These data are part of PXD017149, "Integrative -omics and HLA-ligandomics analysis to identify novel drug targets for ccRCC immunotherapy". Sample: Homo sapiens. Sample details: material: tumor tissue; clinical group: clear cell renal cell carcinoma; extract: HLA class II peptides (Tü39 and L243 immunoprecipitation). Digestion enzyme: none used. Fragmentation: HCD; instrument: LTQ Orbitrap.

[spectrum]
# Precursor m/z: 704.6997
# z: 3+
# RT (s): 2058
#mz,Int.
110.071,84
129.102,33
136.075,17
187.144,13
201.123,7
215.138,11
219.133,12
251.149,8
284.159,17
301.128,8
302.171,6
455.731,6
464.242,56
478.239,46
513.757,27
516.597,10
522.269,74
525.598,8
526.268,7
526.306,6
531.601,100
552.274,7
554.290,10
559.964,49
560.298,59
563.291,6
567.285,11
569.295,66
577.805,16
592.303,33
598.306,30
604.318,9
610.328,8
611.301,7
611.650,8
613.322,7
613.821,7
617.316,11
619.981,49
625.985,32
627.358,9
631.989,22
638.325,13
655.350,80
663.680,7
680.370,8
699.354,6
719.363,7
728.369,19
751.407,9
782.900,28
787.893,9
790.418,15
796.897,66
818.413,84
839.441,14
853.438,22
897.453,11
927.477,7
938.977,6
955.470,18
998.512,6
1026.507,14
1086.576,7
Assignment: GGARLAEYHAKATEHLSTLS 99%
PTMs: none | Calculated monoisotopic mass: 2111.0760 Da | Bond coverage: 11 of 19 | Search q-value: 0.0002 | Neutral mass: 2111.077 Da
Annotated peaks:
mz,ion
110.071,H immonium
136.075,Y immonium
187.144,int TL-CO
201.123,y2-H2O
215.138,int TL
219.133,y2
251.149,int HL
301.128,int YH
302.171,y3-H2O
478.239,b9 2+
513.757,b10 2+
526.306,b6
569.295,b11-NH3 2+
577.805,b11 2+
604.318,b12-H2O 2+
613.322,b12 2+
613.821,b12 2+ isotope
627.358,a7
638.325,b7-NH3
655.350,b7
719.363,b14-H2O 2+
728.369,b14 2+
787.893,b15-H2O 2+
790.418,a8
796.897,b15 2+
818.413,b8
853.438,b16 2+
927.477,a9
955.470,b9
998.512,a10
1026.507,b10
1086.576,y10